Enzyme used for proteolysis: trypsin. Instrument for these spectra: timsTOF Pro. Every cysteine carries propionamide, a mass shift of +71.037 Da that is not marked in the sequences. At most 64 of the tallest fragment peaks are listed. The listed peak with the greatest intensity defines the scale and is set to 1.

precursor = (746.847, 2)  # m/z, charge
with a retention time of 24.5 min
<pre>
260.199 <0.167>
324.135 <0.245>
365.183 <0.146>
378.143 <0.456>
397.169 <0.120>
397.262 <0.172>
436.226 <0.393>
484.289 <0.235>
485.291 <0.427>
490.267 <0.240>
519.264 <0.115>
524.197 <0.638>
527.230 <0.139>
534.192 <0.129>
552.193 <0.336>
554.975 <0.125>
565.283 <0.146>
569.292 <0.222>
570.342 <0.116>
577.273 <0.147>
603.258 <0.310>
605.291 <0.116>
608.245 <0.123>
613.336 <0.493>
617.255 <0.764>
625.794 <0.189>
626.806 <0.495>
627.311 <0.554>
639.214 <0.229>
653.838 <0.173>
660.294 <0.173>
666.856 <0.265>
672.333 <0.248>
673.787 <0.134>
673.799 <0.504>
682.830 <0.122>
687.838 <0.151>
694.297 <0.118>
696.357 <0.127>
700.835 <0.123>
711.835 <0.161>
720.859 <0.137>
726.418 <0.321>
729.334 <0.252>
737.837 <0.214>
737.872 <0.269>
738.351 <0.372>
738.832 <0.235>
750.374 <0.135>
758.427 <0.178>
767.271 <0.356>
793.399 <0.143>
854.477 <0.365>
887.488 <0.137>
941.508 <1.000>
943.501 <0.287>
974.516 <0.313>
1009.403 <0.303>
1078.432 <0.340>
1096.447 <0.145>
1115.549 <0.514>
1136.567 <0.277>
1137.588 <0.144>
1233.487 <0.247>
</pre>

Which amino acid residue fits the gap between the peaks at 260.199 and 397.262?
Gap of 137.063 observed, consistent with residue mass 137.059 for histidine (H).

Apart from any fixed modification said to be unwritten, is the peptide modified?
Yes, specifically cyclisation to pyroglutamate on the N-terminus.

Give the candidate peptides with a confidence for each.
(pyro)-QEHCSQLESHLK
Posterior probability: 99%

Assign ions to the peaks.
{"y8": 941.51, "b10++": 617.26, "a4": 524.20, "y10++ isotope": 627.31, "y9": 1115.55, "b11++": 673.80, "y10++": 626.81, "y5": 613.34, "b3": 378.14, "y7": 854.48, "b6": 767.27, "b9-H2O": 1078.43, "b4": 552.19, "y6": 726.42, "b8": 1009.40, "b10": 1233.49, "y4": 484.29, "b5": 639.21, "parent-H2O++": 737.84, "y3": 397.26, "y2": 260.20, "b9": 1096.45, "b10-H2O++": 608.25, "y11-NH3++": 682.83}